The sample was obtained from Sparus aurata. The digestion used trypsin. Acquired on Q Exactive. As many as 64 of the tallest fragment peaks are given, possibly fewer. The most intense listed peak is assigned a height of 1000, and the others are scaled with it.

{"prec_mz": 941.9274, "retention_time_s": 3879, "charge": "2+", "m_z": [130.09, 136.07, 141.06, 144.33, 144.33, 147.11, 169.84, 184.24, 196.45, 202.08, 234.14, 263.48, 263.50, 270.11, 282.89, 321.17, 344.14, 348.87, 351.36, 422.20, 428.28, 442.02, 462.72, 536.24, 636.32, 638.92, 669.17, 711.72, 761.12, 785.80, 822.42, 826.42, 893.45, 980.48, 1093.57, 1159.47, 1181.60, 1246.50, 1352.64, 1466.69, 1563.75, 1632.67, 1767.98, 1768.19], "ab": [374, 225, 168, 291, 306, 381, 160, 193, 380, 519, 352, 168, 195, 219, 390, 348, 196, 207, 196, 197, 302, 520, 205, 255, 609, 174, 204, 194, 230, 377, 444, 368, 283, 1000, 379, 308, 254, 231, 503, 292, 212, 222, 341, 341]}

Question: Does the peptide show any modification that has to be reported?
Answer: None to report.

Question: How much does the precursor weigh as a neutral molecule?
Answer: With 1.00728 as the proton mass, (m/z − 1.00728) × 2 = 1881.840 Da.

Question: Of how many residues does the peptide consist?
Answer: 19 residues long.

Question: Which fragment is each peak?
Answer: y1 +K (147.11) | y2 +S (234.14) | y3 +S (321.17) | y6 +SDI (636.32) | y8 +SV (822.42) | y9 +A (893.45) | y10 +S (980.48) | y11 +L (1093.57) | y14 +GDS (1352.64) | y15 +N (1466.69) | y1-17 (130.09) | b2-18 (141.06) | b3-18 (270.11) | b17-17 (1632.67)

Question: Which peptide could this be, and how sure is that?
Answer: ASEENGDSLSASVSDISSK, probability 99%

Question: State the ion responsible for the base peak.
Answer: Ion: y10. m/z: 980.48. Corresponds to the last 10 residues (SASVSDISSK), charge 1+.